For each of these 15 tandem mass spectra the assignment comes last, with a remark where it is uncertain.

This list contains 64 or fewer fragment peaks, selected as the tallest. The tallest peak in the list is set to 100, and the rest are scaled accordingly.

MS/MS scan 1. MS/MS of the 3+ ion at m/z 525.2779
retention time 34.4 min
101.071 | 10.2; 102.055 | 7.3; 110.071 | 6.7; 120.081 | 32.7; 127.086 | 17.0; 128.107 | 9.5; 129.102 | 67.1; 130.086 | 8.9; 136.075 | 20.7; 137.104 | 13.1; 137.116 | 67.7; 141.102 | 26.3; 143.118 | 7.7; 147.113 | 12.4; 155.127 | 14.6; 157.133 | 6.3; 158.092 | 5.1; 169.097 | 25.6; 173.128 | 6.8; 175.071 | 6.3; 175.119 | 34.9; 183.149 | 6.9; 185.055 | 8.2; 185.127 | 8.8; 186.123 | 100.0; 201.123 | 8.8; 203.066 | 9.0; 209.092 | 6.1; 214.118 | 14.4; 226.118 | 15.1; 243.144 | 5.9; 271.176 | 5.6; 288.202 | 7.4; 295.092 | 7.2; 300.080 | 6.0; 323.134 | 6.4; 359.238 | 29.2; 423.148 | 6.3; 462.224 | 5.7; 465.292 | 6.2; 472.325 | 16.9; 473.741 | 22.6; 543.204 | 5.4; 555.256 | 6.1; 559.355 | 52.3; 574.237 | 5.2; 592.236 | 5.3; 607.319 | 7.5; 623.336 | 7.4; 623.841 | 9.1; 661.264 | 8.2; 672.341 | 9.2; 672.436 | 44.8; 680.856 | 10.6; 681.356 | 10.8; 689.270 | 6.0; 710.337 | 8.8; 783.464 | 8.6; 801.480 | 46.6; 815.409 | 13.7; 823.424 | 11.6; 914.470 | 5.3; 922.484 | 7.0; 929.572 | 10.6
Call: NVDSN(+0.98)NKELSIAIR
Chance of being right: 50%
Competing matches: NVDSNN(+0.98)KELSIAIR (45%)
Peak assignments for the first candidate: imm(E) 102.055 | internal IA-CO 157.133 | y1-NH3 158.092 | internal LS-CO 173.128 | internal DS-CO 175.071 | y1 175.119 | internal DS-H2O 185.055 | internal IA 185.127 | a2 186.123 | internal LS 201.123 | internal DS 203.066 | b2 214.118 | internal NK 243.144 | y2-NH3 271.176 | y2 288.202 | y3 359.238 | y8++ 465.292 | y4 472.325 | y5 559.355 | y11++ 623.336 | y11++ iso1 623.841 | y12-NH3++ 672.341 | y6 672.436 | y12++ 680.856 | y12++ iso1 681.356 | y7-H2O 783.464 | y7 801.480 | y8 929.572

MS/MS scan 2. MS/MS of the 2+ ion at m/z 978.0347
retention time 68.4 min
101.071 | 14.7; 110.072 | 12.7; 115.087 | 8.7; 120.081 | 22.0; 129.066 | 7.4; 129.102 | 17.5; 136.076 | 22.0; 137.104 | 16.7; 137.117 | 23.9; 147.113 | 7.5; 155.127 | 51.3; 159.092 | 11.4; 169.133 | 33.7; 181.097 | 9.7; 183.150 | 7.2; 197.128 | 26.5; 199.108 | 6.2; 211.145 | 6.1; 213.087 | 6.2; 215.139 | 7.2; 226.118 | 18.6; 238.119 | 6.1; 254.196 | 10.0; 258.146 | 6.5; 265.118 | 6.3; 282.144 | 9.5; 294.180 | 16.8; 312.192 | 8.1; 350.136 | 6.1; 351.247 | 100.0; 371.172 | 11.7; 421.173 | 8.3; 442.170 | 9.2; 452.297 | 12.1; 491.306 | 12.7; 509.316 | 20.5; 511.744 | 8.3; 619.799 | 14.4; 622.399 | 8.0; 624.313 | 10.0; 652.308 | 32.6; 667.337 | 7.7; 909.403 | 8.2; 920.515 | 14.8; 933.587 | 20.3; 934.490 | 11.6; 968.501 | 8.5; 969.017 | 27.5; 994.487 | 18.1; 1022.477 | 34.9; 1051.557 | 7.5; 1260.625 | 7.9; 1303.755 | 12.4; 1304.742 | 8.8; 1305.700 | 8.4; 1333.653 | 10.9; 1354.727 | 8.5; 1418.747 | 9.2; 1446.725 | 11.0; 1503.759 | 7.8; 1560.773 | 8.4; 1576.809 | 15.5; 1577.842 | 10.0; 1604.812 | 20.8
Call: DR(+10.01)C(+57.02)PLPC(+57.02)IPTLIGTPVK(+8.01)
Chance of being right: 99%
Competing matches: none close
Molecular formula: C73[13C]12H145N17[15N]6O24S2
Peak assignments: y1-H2O 137.117 | y1 155.127 | internal PV-CO 169.133 | internal PT-H2O 181.097 | internal PL-CO 183.150 | internal PV 197.128 | internal PT 199.108 | internal PL 211.145 | internal TL 215.139 | y2 254.196 | b2-NH3 265.118 | b2 282.144 | internal IPT-H2O 294.180 | internal IPT 312.192 | y3 351.247 | internal C(+57.02)PL 371.172 | b3 442.170 | y4 452.297 | y5-H2O 491.306 | y5 509.316 | b8++ 511.744 | y6 622.399 | a5 624.313 | b5 652.308 | b11++ 667.337 | b7 909.403 | y16++ 920.515 | y9 933.587 | p-H2O++ 969.017 | a8 994.487 | b8 1022.477 | y12 1303.755 | b11 1333.653 | a12 1418.747 | b12 1446.725 | b13 1503.759 | a14 1576.809 | b14 1604.812

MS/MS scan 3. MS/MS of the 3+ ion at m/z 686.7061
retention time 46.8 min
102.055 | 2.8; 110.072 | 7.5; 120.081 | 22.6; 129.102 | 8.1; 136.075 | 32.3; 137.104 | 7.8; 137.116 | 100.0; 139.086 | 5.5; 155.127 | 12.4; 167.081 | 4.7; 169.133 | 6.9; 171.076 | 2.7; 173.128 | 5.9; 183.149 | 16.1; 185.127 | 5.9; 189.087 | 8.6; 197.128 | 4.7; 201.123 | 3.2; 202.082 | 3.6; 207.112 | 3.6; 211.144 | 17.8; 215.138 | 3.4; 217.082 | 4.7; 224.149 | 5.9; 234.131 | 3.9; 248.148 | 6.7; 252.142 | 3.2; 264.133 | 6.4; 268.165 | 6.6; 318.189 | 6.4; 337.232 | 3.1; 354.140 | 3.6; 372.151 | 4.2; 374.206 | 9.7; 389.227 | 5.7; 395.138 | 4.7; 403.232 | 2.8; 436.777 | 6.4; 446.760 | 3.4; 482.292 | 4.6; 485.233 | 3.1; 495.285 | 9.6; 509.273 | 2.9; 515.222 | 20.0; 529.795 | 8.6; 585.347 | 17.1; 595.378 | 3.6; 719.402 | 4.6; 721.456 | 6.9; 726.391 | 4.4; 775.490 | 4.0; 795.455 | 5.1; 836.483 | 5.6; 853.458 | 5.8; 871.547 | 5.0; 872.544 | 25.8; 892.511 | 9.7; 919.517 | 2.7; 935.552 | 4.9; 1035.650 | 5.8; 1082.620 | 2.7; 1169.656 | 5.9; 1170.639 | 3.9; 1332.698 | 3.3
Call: SEK(+8.01)PLYYSFVDK(+8.01)PVAYK(+8.01)
Chance of being right: 99%
Competing matches: none close
Molecular formula: C80[13C]18H144N14[15N]6O27
Peak assignments: imm(E) 102.055 | imm(F) 120.081 | imm(Y) 136.075 | y1-H2O 137.116 | y1 155.127 | a2 189.087 | b2 217.082 | internal PVA 268.165 | y2 318.189 | internal PLY 374.206 | y3 389.227 | y5 585.347 | y6 721.456 | b6 726.391 | y7 836.483 | y14++ 853.458 | y8 935.552 | y9 1082.620 | y10 1169.656

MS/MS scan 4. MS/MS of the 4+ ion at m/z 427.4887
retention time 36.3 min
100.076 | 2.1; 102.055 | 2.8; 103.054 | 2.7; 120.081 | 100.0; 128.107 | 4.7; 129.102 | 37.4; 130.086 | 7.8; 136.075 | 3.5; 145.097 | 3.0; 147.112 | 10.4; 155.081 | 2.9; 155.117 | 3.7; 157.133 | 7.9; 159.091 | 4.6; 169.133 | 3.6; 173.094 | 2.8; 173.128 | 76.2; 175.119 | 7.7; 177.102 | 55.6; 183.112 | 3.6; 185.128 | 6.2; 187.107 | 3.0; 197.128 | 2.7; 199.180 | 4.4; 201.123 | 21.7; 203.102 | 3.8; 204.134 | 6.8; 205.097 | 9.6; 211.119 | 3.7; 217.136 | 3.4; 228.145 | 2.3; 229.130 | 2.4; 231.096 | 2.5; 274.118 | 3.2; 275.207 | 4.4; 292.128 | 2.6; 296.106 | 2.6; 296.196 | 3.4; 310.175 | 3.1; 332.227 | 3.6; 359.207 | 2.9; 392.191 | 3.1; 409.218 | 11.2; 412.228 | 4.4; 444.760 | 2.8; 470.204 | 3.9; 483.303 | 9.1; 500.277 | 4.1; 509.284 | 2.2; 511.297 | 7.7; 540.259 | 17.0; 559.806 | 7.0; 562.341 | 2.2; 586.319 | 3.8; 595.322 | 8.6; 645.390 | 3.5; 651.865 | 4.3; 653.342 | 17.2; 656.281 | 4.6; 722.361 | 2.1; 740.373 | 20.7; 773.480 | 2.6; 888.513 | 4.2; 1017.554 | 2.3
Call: GFSLLATEDKE(+57.02)ALKK
Chance of being right: 50%
Competing matches: GFSLLATEDKEALK(+57.02)K (20%)
Peak assignments for the first candidate: imm(E) 102.055 | imm(F) 120.081 | y1-H2O 129.102 | y1-NH3 130.086 | y1 147.112 | internal LA-CO 157.133 | internal SL-CO 173.128 | a2 177.102 | internal SL-H2O 183.112 | internal LA 185.128 | internal SL 201.123 | internal TE-CO 203.102 | b2 205.097 | internal TE 231.096 | b3-H2O 274.118 | y2 275.207 | b3 292.128 | y7++ 444.760 | y8-H2O++ 500.277 | y8++ 509.284 | y9++ 559.806 | y10-H2O++ 586.319 | y10++ 595.322 | y5 645.390 | y11++ 651.865 | y6 773.480 | y7 888.513 | y8 1017.554

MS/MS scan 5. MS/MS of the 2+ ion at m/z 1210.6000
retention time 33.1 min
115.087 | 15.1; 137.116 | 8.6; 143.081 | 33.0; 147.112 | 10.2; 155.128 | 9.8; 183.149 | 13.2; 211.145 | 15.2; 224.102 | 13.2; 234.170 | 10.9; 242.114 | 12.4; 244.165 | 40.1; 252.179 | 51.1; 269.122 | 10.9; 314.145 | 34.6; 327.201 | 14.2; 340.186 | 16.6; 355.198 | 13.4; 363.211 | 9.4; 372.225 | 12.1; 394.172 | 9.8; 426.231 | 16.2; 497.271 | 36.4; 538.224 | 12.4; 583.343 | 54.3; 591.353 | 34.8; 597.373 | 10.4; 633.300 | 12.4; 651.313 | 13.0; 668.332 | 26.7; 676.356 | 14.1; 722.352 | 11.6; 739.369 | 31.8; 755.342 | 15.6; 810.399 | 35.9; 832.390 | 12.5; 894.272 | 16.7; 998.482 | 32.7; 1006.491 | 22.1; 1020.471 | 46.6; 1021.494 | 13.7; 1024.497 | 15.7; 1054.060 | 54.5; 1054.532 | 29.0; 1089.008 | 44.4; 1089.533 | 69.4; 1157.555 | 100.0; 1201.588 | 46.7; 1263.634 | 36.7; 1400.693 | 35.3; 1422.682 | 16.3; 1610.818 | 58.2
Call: AAGNPGSLAAPIDHKPC(+57.02)SAPLEPK + a sodium ion in place of a proton (+21.982 Da) (site open)
Chance of being right: 40%
Competing matches: none close
Peak assignments: a2 115.087 | b2 143.081 | y1 147.112 | internal PI-CO 183.149 | internal PI 211.145 | internal PGS-H2O 224.102 | internal PGS 242.114 | y2 244.165 | internal GNP 269.122 | b4 314.145 | internal PLE 340.186 | y3-H2O 355.198 | internal HKP 363.211 | b5-NH3 394.172 | internal PGSLA 426.231 | internal PGSLAA 497.271 | b7-NH3 538.224 | y5 583.343 | b8-NH3 651.313 | b8 668.332 | b9-NH3 722.352 | b9 739.369 | b10 810.399 | y9 998.482 | b21++ 1024.497 | b22++ 1089.008 | b13 1157.555 | p-H2O++ 1201.588 | y11 1263.634 | b15 1422.682 | y14 1610.818

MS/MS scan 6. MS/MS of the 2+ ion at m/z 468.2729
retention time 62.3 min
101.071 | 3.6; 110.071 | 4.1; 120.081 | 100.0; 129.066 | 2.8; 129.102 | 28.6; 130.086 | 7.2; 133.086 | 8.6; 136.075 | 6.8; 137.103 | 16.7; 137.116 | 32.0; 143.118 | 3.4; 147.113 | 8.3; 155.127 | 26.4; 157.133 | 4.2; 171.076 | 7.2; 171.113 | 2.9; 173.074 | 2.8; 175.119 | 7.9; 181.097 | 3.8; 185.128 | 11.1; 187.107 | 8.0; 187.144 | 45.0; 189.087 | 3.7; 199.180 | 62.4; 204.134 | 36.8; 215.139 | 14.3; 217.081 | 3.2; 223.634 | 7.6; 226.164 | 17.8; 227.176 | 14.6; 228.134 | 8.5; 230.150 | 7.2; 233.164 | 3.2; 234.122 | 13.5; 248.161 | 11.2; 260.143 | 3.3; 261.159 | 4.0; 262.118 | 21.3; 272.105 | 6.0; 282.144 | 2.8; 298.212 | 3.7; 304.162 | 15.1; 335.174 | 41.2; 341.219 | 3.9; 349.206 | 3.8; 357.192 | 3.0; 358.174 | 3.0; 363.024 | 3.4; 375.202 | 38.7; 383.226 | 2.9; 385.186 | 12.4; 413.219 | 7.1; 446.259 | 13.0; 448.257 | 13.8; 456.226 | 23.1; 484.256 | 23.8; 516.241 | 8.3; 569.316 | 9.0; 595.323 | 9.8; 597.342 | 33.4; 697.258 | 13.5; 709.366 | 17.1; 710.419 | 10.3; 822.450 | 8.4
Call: LLNFLM(+57.02)K
Chance of being right: 70%
Competing matches: LLNFLMK(+57.02) (5%)
Peak assignments for the first candidate: imm(F) 120.081 | y1-H2O 129.102 | y1-NH3 130.086 | y1 147.113 | a2 199.180 | b2 227.176 | y2 335.174 | b3 341.219 | internal LNF 375.202 | y3 448.257 | y4 595.323 | y5 709.366 | y6 822.450

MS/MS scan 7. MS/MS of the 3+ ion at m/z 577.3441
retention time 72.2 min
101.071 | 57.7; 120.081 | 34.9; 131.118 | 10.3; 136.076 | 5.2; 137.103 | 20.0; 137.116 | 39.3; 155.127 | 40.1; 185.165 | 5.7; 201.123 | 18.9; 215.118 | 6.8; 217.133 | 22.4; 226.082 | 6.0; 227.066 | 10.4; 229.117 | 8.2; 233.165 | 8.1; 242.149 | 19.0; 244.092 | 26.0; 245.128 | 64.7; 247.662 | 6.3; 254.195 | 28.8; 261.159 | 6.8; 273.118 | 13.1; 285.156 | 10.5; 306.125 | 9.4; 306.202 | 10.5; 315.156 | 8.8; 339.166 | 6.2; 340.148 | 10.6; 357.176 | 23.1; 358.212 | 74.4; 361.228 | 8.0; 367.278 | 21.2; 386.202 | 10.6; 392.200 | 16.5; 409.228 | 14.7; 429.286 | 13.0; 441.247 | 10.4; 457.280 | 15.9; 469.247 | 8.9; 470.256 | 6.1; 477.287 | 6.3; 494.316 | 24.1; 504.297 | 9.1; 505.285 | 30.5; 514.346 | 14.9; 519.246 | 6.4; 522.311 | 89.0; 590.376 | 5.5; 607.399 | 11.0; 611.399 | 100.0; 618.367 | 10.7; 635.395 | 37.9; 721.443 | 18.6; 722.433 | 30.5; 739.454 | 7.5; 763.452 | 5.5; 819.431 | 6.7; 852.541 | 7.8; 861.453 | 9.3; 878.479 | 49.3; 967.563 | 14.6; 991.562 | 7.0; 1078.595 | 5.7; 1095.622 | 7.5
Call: K(+8.01)TGNILQDLQPFLVK(+8.01)
Chance of being right: 99%
Competing matches: none close
Molecular formula: C67[13C]12H132N16[15N]4O22
Peak assignments: imm(Q) 101.071 | imm(F) 120.081 | y1-H2O 137.116 | y1 155.127 | internal DL-CO 201.123 | internal PF-CO 217.133 | internal DL 229.117 | internal FL-CO 233.165 | internal LQ 242.149 | internal QD 244.092 | internal PF 245.128 | y2 254.195 | internal FL 261.159 | internal TGN 273.118 | internal GNI 285.156 | y5++ 306.202 | internal LQD 357.176 | internal PFL 358.212 | y3 367.278 | internal TGNI 386.202 | b4-NH3 392.200 | b4 409.228 | internal PFLV 457.280 | internal ILQD 470.256 | a5 494.316 | b5-H2O 504.297 | b5-NH3 505.285 | y4 514.346 | b5 522.311 | a6 607.399 | y5 611.399 | b6-NH3 618.367 | b6 635.395 | y6-NH3 722.433 | y6 739.454 | b7 763.452 | y7 852.541 | b8-NH3 861.453 | b8 878.479 | y8 967.563 | b9 991.562 | y9-NH3 1078.595 | y9 1095.622

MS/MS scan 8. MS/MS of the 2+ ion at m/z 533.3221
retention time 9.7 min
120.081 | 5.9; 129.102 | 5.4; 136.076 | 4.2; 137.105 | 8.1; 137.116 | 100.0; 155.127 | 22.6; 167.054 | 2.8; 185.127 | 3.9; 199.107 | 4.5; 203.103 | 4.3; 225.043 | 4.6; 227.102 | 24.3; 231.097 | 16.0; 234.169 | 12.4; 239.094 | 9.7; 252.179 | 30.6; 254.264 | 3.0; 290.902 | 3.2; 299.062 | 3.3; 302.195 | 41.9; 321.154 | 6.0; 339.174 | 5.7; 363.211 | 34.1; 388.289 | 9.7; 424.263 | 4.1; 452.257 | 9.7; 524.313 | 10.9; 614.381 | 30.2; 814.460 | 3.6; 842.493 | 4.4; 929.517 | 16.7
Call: K(+8.01)SDIPEK(+8.01)PK(+8.01)
Chance of being right: 99%
Competing matches: none close
Molecular formula: C28[13C]18H80N6[15N]6O15
Peak assignments: y1-H2O 137.116 | y1 155.127 | y2-H2O 234.169 | y2 252.179 | b3 339.174 | internal PEK(+8.01) 363.211 | y3 388.289 | a4 424.263 | b4 452.257 | p-H2O++ 524.313 | y5 614.381 | b7 814.460 | y7 842.493 | y8 929.517

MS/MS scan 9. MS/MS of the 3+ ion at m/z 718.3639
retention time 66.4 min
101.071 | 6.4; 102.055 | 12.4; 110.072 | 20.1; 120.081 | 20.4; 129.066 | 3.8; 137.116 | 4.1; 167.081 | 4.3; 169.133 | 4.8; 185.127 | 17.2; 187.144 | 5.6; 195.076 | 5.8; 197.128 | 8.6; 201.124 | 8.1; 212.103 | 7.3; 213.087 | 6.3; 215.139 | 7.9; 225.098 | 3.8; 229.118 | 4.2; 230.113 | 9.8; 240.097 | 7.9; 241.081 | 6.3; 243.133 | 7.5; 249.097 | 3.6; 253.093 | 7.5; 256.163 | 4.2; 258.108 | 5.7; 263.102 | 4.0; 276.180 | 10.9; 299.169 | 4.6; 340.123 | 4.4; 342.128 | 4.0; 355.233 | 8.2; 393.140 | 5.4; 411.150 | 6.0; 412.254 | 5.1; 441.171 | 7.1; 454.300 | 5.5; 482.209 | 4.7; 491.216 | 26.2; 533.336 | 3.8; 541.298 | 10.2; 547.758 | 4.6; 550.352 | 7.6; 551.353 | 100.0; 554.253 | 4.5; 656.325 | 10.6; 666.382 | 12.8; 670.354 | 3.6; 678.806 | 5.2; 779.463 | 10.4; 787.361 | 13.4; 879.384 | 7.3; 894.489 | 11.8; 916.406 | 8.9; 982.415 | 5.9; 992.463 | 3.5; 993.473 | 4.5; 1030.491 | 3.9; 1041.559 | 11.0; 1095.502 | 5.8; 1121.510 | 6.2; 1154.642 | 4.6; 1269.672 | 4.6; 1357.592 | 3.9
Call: QETSLTSHDLFDIDPVVAR(+10.01)
Chance of being right: 99%
Competing matches: none close
Molecular formula: C87[13C]6H147N21[15N]4O33
Peak assignments: a1 101.071 | imm(E) 102.055 | imm(H) 110.072 | imm(F) 120.081 | internal PV-CO 169.133 | y1 185.127 | internal LT-CO 187.144 | internal PV 197.128 | internal SL 201.124 | internal DP 213.087 | internal LT 215.139 | internal SH 225.098 | internal DL 229.118 | a2 230.113 | b2-H2O 240.097 | b2-NH3 241.081 | internal HD 253.093 | y2 256.163 | b2 258.108 | internal FD 263.102 | y5++ 276.180 | internal SHD 340.123 | b3-NH3 342.128 | y3 355.233 | internal TSHD 441.171 | y4 454.300 | b9-H2O++ 491.216 | b10-H2O++ 547.758 | y5 551.353 | y6 666.382 | b12-H2O++ 678.806 | y7 779.463 | y8 894.489 | b9-NH3 982.415 | y9 1041.559 | b10-NH3 1095.502 | y10 1154.642 | y11 1269.672 | b12-NH3 1357.592

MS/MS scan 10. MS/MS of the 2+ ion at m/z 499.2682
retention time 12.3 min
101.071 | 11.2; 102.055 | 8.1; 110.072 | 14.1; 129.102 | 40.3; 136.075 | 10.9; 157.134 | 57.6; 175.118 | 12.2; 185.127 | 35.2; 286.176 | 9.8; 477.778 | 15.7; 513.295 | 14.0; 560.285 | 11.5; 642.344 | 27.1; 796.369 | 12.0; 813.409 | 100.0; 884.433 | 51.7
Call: LAGNEQVTR(+10.01)
Chance of being right: 99%
Competing matches: none close
Molecular formula: C34[13C]6H70N10[15N]4O15
Peak assignments: imm(Q) 101.071 | imm(E) 102.055 | a2 157.134 | b2 185.127 | y2 286.176 | y4 513.295 | y5 642.344 | b8-NH3 796.369 | b8 813.409 | y8 884.433

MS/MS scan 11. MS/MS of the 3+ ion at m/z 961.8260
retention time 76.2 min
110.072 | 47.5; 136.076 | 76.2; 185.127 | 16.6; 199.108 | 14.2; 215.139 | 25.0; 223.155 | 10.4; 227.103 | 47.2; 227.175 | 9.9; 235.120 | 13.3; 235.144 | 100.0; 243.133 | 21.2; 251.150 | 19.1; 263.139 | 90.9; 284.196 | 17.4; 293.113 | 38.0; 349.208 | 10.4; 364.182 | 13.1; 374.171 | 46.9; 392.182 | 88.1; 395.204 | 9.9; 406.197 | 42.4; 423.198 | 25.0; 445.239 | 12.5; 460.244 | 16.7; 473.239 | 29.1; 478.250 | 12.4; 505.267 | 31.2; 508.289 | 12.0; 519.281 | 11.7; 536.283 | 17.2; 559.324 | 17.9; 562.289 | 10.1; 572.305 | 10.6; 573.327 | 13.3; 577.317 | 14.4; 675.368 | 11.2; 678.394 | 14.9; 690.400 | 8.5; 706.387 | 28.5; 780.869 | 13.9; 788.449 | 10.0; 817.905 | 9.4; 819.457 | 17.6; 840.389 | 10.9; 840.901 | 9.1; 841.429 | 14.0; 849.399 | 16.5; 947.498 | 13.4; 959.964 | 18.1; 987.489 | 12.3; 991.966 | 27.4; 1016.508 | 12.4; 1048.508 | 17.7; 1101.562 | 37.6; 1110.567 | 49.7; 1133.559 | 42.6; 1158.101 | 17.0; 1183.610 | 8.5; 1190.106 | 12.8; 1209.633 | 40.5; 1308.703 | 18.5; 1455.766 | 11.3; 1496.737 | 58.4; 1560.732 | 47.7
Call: VYELLGLLGEVHPSEM(+15.99)INNAENLFR(+10.01)
Chance of being right: 98%
Competing matches: none close
Molecular formula: C122[13C]6H201N29[15N]4O40S
Peak assignments: imm(H) 110.072 | imm(Y) 136.076 | y1 185.127 | internal EL-CO 215.139 | internal LL 227.175 | internal HP 235.120 | a2 235.144 | internal EL 243.133 | b2 263.139 | internal LLG 284.196 | internal YE 293.113 | a3 364.182 | b3-H2O 374.171 | b3 392.182 | internal YEL 406.197 | internal GEVH 423.198 | b4 505.267 | internal YELL 519.281 | y4 559.324 | b6 675.368 | y13++ 780.869 | b7 788.449 | y14-H2O++ 840.389 | y14++ 849.399 | y17-CH4SO++ 959.964 | y8 987.489 | y17++ 991.966 | y18-CH4SO++ 1016.508 | y18++ 1048.508 | y20-CH4SO++ 1101.562 | y20++ 1133.559 | y21-CH4SO++ 1158.101 | y10-CH4SO 1183.610 | y21++ 1190.106 | y13-CH4SO 1496.737 | y13 1560.732

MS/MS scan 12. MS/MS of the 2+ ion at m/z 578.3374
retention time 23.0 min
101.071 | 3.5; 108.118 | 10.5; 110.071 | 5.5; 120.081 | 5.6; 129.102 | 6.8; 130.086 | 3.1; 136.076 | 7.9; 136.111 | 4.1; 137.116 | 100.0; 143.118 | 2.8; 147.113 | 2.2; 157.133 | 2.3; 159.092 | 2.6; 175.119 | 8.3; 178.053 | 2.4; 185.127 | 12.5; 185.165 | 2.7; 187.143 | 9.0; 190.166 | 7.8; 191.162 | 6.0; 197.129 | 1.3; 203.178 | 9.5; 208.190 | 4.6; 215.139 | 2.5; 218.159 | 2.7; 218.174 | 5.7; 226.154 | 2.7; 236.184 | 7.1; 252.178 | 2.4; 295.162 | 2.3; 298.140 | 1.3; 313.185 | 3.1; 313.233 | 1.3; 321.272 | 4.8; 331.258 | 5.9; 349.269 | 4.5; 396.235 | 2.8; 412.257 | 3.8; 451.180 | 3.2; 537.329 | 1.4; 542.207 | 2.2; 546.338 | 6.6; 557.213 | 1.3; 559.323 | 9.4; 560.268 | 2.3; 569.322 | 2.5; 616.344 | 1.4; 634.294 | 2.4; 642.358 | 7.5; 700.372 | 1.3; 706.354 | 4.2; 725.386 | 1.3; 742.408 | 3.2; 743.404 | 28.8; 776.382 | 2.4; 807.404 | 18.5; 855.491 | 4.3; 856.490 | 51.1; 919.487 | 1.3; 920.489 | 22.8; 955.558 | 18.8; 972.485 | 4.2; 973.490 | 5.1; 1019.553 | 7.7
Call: K(+8.01)VITM(+15.99)FVQR(+10.01)
Chance of being right: 99%
Competing matches: none close
Molecular formula: C39[13C]12H88N8[15N]6O13S
Peak assignments: imm(Q) 101.071 | imm(F) 120.081 | y1 185.127 | a2 208.190 | b2-H2O 218.174 | b2 236.184 | y2 313.185 | a3 321.272 | b3-H2O 331.258 | b3 349.269 | y3 412.257 | p-CH4SO++ 546.338 | y4 559.323 | y5-CH4SO 642.358 | y5 706.354 | y6-CH4SO 743.404 | y6 807.404 | y7-CH4SO 856.490 | y7 920.489 | y8-CH4SO 955.558 | y8 1019.553

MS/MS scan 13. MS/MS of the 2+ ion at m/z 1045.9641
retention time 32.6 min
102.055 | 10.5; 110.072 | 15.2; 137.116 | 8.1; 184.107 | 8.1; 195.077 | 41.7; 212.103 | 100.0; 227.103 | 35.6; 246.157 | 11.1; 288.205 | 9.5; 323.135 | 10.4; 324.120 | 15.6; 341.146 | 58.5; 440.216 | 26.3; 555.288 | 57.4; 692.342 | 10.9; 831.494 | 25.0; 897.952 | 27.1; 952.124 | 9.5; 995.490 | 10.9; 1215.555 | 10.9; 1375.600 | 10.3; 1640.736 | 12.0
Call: NPEVEFC(+57.02)GYTTTHPSESK(+8.01)
Chance of being right: 90%
Competing matches: none close
Molecular formula: C83[13C]6H131N21[15N]2O33S
Peak assignments: imm(E) 102.055 | imm(H) 110.072 | y1-H2O 137.116 | a2 184.107 | b2-NH3 195.077 | b2 212.103 | internal PE 227.103 | b3-H2O 323.135 | b3-NH3 324.120 | b3 341.146 | b4 440.216 | y5 555.288 | y6 692.342 | y9 995.490 | y12 1375.600

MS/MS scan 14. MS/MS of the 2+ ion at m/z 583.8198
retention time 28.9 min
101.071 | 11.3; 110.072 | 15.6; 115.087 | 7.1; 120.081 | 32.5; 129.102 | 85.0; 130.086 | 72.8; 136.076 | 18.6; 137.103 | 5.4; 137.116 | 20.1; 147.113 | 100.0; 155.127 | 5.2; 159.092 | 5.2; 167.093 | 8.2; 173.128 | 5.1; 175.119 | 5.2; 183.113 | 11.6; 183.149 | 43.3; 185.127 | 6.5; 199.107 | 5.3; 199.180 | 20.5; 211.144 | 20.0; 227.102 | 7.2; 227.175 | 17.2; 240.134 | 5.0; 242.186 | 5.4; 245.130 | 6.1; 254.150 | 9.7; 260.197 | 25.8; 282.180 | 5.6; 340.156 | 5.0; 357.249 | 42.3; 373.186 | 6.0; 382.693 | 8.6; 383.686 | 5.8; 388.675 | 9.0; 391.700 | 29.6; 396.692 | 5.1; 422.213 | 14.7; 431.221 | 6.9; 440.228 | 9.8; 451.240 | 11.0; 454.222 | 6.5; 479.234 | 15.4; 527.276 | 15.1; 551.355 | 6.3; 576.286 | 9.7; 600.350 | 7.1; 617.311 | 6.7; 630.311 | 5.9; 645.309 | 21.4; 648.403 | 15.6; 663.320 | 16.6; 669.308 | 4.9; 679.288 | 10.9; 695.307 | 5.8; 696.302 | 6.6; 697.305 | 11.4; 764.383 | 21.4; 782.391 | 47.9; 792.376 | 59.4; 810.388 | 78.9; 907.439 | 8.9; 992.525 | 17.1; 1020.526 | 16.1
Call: LGGH(+57.02)GPSFPLK
Chance of being right: 70%
Competing matches: none close
Peak assignments: imm(H) 110.072 | imm(F) 120.081 | y1-H2O 129.102 | y1-NH3 130.086 | y1 147.113 | internal PL-CO 183.149 | internal PL 211.144 | y2-H2O 242.186 | internal FP 245.130 | y2 260.197 | y3 357.249 | b8-H2O++ 396.692 | b4 422.213 | a5 451.240 | b9++ 454.222 | b5 479.234 | y10++ 527.276 | b6 576.286 | b7-H2O 645.309 | b7 663.320 | a8 782.391 | b8-H2O 792.376 | b8 810.388 | b9 907.439 | a10 992.525 | b10 1020.526

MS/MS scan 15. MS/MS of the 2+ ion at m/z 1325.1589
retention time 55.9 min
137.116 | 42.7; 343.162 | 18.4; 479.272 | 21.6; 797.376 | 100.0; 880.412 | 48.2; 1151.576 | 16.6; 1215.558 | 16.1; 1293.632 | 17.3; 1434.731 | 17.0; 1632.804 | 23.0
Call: LK(+8.01)NDIEEQETLLGTIM(+15.99)PEEESAK(+8.01)
Chance of being right: 60%
Competing matches: none close
Peak assignments: y1-H2O 137.116 | internal NDI 343.162 | b4 479.272 | y7 797.376 | y8-CH4SO 880.412 | y11 1215.558 | b12 1434.731

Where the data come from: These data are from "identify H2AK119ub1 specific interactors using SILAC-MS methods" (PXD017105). organism=Homo sapiens. The sample: strain: HEK293T; material: nuclear extract pull-down; extract: mononucleosome pull-down, in-gel digest; bait: H2AK119ub1 mononucleosome and unmodified H2A mononucleosome mixed. Enzyme used for proteolysis: trypsin. The instrument in this experiment was Q Exactive; ions were fragmented by HCD.